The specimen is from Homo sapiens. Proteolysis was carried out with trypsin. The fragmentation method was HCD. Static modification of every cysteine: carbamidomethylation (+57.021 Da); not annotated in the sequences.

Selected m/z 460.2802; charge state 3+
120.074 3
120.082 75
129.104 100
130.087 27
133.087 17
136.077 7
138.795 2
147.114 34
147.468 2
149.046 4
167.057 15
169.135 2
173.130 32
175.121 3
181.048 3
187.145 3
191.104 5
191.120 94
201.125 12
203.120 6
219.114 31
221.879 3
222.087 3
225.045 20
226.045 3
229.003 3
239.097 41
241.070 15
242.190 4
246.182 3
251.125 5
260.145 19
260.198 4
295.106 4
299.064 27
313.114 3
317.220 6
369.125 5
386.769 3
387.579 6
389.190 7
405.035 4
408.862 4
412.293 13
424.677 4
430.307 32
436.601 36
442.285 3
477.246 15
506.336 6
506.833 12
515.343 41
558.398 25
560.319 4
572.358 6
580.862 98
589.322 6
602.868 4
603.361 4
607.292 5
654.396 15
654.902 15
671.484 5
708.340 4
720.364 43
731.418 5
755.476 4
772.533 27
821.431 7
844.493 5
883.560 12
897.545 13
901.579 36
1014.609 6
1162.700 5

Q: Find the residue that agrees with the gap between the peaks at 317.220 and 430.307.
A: Measured gap 113.087 versus residue mass 113.084: a match to leucine or isoleucine (L/I).

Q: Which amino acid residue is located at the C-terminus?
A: Residue: lysine (K).

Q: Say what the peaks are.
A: y1+ (147.11), y2+ (260.20), y3+ (317.22), y4+ (430.31), y5+ (558.40), y6+ (671.48), y7+ (772.53), y7++ (386.77), y8+ (901.58), y9++ (515.34), y10++ (580.86), y10+++ (387.58), y11++ (654.40), y11+++ (436.60), b2+ (219.11), b5+ (607.29), b6+ (708.34), b7+ (821.43), b10++ (560.32), y1-H2O+ (129.10), y1-NH3+ (130.09), y2-H2O+ (242.19), y4-H2O+ (412.29), y8-H2O+ (883.56), y8-H2O++ (442.29), y9-H2O++ (506.34), y9-NH3++ (506.83), a2+ (191.12), int MK (260.15), int MKE (389.19), immonium F (120.08), y11++ M+1 (654.90)

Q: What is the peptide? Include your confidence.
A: AFMKETIKLGIK
How sure: secure, 99%
Next best: none